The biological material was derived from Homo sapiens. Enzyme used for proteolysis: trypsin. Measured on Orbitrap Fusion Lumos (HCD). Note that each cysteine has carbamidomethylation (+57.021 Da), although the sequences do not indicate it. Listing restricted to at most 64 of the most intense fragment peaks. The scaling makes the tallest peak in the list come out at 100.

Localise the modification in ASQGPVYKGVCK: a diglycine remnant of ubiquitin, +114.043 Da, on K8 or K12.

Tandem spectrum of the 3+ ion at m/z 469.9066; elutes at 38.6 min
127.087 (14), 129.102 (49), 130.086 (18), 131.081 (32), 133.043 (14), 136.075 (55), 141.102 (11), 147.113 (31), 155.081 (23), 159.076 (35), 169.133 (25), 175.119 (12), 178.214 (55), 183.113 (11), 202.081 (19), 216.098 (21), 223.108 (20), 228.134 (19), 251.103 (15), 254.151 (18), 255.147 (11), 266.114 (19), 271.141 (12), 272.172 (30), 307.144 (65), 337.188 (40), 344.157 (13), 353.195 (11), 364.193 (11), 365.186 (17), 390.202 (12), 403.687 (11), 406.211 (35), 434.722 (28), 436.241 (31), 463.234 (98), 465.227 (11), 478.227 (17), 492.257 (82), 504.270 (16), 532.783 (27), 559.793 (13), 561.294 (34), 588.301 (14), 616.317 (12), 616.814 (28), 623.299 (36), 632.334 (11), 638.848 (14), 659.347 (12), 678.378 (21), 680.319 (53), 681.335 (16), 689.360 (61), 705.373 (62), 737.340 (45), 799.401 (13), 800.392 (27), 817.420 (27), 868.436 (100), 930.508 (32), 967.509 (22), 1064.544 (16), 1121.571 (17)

Position of the modification: K8. Written out: ASQGPVYK[+114.0429]GVCK. y2 at 307.144, y3 at 406.211 and y4 at 463.234 can be explained by K8 but not by K12.

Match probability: 99%
Peak labels:
| m/z | ion |
|---|---|
| 127.09 | int(GP-CO) |
| 129.10 | y1-H2O |
| 130.09 | y1-NH3 |
| 131.08 | a2 |
| 133.04 | imm. C(cam) |
| 136.08 | imm. Y |
| 147.11 | y1 |
| 155.08 | int(GP) |
| 159.08 | b2 |
| 216.10 | int(SQ) |
| 254.15 | int(GPV) |
| 307.14 | y2 |
| 344.16 | b4 |
| 353.20 | y5++ |
| 406.21 | y3 |
| 434.72 | y6++ |
| 463.23 | y4 |
| 532.78 | y8++ |
| 561.29 | y9++ |
| 616.81 | y10-NH3++ |
| 705.37 | y5 |
| 868.44 | y6 |
| 967.51 | y7 |
| 1064.54 | y8 |
| 1121.57 | y9 |
Probably co-isolated: GGSGGMGYPR (2+), giving y1 175.12, b3 202.08, y2 272.17, y4 492.26, y5 623.30, y6 680.32, y7 737.34